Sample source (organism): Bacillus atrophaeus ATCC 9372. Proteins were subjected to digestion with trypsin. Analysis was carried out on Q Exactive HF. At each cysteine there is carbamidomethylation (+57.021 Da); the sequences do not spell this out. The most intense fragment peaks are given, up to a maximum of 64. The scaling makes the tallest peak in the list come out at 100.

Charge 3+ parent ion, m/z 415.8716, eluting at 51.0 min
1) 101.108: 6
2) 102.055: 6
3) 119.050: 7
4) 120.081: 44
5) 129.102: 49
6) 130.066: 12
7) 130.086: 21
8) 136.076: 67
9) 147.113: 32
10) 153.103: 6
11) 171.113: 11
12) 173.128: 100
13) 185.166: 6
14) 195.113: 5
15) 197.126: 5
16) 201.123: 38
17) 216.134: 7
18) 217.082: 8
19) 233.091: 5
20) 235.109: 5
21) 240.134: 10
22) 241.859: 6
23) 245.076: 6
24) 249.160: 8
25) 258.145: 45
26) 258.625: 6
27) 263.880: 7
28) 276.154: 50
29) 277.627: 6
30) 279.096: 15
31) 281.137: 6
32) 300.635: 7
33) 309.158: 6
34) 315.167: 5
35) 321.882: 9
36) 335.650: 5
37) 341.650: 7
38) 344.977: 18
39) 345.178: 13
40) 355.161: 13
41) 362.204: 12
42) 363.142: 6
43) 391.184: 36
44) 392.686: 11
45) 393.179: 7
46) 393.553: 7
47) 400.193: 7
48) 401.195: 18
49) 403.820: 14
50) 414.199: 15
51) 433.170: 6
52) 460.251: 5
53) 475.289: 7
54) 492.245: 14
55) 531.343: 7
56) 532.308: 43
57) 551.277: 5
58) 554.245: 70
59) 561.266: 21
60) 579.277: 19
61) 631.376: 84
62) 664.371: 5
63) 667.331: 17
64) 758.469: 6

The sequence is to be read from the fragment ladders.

The precursor ion (m/z 415.8716, charge 3+) has a neutral mass of 1244.593 Da.

y fragments, read from the C-terminus, starting with one water and one proton (19.018):
y1 147.113: +128.095 = K
y2 276.154: +129.041 = E
y3 391.184: +115.030 = D
y4 554.245: +163.061 = Y
y5 667.331: +113.086 = L/I
Remainder from the last y ion to MH+: 578.27 = a gap (residues unknown)

b ladder, starting at 1.007 for a proton, read from the N-terminus:
b2 216.134: +215.127 = possibly K + S
b3 345.178: +129.044 = E
b4 492.245: +147.067 = F
b5 579.277: +87.032 = S

Putting the steps together: <gap 215.127>EFSLYDEK. This is not a full sequence. Mass does not tell L from I, so L stands for either.

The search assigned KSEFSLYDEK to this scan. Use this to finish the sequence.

KS weighs 215.127, for the gap of 215.127.
Peptide mass: 1244.592 Da (calculated).

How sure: 0.99
Identified fragments: 101.108 is a(1); 102.055 is E immonium; 120.081 is F immonium; 129.102 is y(1)-H2O; 130.066 is y(2)-NH3++; 130.086 is y(1)-NH3; 136.076 is Y immonium; 147.113 is y(1); 173.128 is int. SL-CO; 201.123 is int. SL; 216.134 is b(2); 217.082 is int. SE; 235.109 is int. FS; 245.076 is int. DE; 258.145 is y(2)-H2O; 276.154 is y(2); 277.627 is y(4)++; 279.096 is int. YD; 281.137 is b(5)-H2O++; 345.178 is b(3); 391.184 is y(3); 492.245 is b(4); 554.245 is y(4); 561.266 is b(5)-H2O; 579.277 is b(5); 667.331 is y(5)